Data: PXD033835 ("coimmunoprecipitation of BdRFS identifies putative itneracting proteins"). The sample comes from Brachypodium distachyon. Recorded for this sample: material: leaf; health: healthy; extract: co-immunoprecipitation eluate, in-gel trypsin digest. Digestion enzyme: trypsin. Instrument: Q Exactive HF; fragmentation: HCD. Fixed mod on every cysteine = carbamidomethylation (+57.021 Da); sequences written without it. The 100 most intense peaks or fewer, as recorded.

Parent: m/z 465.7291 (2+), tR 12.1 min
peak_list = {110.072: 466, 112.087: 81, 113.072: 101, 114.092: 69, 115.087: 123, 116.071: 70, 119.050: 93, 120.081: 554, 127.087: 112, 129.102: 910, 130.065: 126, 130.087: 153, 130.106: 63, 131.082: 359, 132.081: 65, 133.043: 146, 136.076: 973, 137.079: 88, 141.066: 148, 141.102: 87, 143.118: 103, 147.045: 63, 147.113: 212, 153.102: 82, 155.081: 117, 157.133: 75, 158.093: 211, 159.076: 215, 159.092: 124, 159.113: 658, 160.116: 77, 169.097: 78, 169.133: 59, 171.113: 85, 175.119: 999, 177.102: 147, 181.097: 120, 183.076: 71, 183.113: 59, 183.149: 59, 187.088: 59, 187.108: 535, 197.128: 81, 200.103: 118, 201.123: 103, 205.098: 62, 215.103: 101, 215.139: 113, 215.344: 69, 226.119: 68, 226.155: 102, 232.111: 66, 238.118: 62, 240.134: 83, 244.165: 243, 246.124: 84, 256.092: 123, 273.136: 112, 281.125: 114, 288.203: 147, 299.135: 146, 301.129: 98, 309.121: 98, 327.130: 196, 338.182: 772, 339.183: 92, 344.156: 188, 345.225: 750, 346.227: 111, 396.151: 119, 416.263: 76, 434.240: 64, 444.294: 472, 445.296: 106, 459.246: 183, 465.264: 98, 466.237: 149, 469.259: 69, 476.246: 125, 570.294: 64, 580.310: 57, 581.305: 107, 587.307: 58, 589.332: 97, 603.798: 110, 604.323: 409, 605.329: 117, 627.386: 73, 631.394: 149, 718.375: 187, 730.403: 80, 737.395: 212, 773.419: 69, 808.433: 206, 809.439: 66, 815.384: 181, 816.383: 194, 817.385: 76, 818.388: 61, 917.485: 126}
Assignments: 112.087 = immonium R-17, 133.043 = immonium C(cam), 141.066 = a2, 158.093 = y1-17, 175.119 = y1, 256.092 = b3, 288.203 = y2, 299.135 = a4, 309.121 = b4-18, 327.130 = b4, 338.182 = y6^2, 345.225 = y3, 346.227 = y3 iso1, 444.294 = y4, 445.296 = y4 iso1, 604.323 = y5, 605.329 = y5 iso1
Call: (-17.03)-QGSACVGLR (0.99)
PTMs: cyclisation to pyroglutamate on the N-terminus | Monoisotopic mass: 929.4389 Da | Precursor mass error: +5.1 ppm | Explained intensity: 29% | Bond coverage: 6 of 8 | From protein: Proteasome subunit alpha type (LOC100843181, I1HWX2) | Residues: 31-39 | Taxon: Brachypodium distachyon | Measured neutral mass: 929.444 Da | Residues the ladder does not order: Q1-S3